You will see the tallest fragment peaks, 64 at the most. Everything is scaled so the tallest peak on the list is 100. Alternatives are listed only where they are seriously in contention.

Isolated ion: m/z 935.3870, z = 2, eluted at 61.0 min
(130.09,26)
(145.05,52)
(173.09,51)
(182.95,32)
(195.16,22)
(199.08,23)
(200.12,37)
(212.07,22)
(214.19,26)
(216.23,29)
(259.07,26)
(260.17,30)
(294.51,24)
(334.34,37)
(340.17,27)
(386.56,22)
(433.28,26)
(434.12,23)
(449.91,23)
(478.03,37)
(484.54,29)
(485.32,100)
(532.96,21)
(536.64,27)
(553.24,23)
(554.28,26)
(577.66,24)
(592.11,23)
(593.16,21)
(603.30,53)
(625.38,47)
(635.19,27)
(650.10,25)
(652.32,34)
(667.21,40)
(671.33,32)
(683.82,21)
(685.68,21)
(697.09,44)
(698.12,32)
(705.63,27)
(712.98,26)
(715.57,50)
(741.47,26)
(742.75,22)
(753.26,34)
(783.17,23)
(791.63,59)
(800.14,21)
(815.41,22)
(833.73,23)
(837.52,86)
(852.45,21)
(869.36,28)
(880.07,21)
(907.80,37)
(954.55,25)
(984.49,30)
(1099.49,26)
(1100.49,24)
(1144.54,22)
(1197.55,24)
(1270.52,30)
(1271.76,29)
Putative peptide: TAQSNGNDDEDAS(+79.97)PQLK
Posterior probability: 99%
Modifications: phosphorylation on S13
Molecular formula: C70H113N22O36P
Calculated mass: 1868.7425 Da
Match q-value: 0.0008
Protein's organism: Saccharomyces cerevisiae
Order taken from the database: T1-A2, Q3-N7, D8-A12, P14-Q15, L16-K17
Fragment annotation:
- y1-NH3, 130.09
- a2, 145.05
- b2, 173.09
- y2, 260.17
- y4, 485.32
- y5-H3PO4, 554.28
- y6-H3PO4, 625.38
- y5-NH3, 635.19
- y5, 652.32
- y8-H3PO4, 869.36
- y9-H3PO4, 984.49
- y10-H3PO4, 1099.49
- y10, 1197.55
- y12-H3PO4, 1270.52

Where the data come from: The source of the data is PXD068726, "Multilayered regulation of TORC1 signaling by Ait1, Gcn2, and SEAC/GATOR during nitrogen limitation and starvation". The sample derives from Saccharomyces cerevisiae. Proteolytic enzyme: trypsin. The spectra were recorded on Orbitrap Fusion Lumos. Fragments were measured at unit resolution, so match them within 0.5 m/z.